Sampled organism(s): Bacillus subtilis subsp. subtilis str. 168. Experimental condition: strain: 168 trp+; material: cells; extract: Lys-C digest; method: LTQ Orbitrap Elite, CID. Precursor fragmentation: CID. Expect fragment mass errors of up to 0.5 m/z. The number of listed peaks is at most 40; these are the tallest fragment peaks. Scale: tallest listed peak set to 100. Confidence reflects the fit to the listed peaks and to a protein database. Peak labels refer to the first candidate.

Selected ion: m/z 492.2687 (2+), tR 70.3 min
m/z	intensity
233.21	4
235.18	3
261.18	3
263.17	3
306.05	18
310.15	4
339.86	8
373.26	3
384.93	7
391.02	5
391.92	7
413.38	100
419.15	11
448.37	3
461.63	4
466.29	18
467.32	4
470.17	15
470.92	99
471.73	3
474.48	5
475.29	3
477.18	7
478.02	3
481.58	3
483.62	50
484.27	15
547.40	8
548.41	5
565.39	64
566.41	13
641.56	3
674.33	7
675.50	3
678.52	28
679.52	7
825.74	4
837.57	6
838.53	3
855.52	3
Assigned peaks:
| m/z | ion |
|---|---|
| 310.15 | y2 |
| 466.29 | y3 |
| 565.39 | y4 |
| 678.52 | y5 |
| 339.86 | y5²⁺ |
| 413.38 | y6²⁺ |
| 306.05 | b2 |
| 419.15 | b3 |
| 674.33 | b5 |
| 837.57 | b6 |
| 448.37 | y3-H2O |
| 547.40 | y4-H2O |
| 483.62 | precursor-H2O²⁺ |
| 467.32 | y3 13C |
| 566.41 | y4 13C |
| 675.50 | b5 13C |
| 679.52 | y5 13C |
| 838.53 | b6 13C |
Proposed sequence: [Carbamyl]-DFIVRYK (0.85)
Modified residues: carbamylation on the N-terminus; Formula: C46H70N12O12; Monoisotopic mass: 982.5236 Da; Precursor mass error: -0.8 ppm; Matched intensity: 63%; Cleavages seen: 6 of 6; Observed mass: 982.523 Da; Order not fixed by the main ion series: none